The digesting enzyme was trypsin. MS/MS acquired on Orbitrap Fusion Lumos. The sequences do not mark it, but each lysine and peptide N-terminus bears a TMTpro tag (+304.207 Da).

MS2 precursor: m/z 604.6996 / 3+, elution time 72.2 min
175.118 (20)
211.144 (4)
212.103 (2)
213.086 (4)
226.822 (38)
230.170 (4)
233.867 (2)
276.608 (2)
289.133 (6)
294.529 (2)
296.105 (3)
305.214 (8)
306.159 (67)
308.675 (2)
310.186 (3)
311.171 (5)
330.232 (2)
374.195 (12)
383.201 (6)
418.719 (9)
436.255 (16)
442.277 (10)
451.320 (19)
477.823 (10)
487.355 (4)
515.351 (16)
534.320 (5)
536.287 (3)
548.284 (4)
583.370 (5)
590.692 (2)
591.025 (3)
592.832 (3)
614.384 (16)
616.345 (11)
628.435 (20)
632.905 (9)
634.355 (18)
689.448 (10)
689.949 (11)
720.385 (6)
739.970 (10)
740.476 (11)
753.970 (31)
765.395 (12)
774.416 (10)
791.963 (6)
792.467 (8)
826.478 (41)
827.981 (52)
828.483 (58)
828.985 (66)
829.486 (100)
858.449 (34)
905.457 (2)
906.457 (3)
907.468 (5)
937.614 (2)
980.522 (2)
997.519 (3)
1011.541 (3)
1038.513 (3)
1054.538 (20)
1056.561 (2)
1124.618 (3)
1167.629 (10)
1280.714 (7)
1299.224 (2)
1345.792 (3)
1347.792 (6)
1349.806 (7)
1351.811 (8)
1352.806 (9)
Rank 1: PILIGRPNVIEMR, near certain, 99%
Formula: C75[13C]7H143N21[15N]2O20S; Share of listed intensity explained: 33%; Cleavages seen: 9 of 12; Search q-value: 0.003
Labelled peaks:
y(1) 175.118
y(2) 306.159
y(4) 548.284
y(7) 858.449
y(9)++ 536.287
y(10)++ 592.832
b(2) 515.351
b(3) 628.435
b(6)++ 477.823
b(8)++ 583.370
b(9)++ 632.905
b(10)++ 689.448
b(11)++ 753.970
y(2)-NH3 289.133
y(8)-NH3 997.519
y(9)-NH3 1054.538
y(10)-NH3 1167.629
y(11)-NH3 1280.714
b(6)-NH3 937.614
a(2) 487.355
int PNV 311.171
cleaved tag 305.214
b(10)++ 13C 689.949